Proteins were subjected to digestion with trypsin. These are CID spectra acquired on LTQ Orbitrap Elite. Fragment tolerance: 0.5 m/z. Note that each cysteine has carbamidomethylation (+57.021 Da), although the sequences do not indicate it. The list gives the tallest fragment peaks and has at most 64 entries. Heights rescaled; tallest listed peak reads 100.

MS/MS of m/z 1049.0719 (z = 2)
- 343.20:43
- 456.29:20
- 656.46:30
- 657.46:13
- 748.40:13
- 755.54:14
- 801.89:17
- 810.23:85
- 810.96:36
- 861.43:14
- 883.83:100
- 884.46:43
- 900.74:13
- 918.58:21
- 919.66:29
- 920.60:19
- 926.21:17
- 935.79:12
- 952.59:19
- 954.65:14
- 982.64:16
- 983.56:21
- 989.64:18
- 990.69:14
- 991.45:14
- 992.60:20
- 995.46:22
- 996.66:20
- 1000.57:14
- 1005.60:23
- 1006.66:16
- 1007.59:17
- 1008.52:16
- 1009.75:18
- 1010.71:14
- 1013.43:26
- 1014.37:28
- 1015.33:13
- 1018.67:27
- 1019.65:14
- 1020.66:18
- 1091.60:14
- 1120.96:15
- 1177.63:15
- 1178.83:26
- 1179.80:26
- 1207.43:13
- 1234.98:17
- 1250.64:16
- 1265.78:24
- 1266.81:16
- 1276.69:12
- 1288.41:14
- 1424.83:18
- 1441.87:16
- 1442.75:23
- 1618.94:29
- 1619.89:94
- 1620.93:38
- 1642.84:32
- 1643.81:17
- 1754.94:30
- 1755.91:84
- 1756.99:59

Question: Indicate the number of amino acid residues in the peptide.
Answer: The peptide has 19 residues.

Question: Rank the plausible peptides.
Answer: {"AFIFPQESSTAYVSLIPKV": "very strong"}

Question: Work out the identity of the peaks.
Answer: 343.20 (y(3)), 456.29 (y(4)), 656.46 (y(6)), 657.46 (y(6) isotope), 755.54 (y(7)), 810.23 (y(15)^2+), 883.83 (y(16)^2+), 918.58 (y(8)), 989.64 (y(9)), 990.69 (y(9) isotope), 1007.59 (b(9)), 1091.60 (b(10)-NH3), 1177.63 (y(11)), 1441.87 (b(13)), 1618.94 (y(15)), 1754.94 (b(16))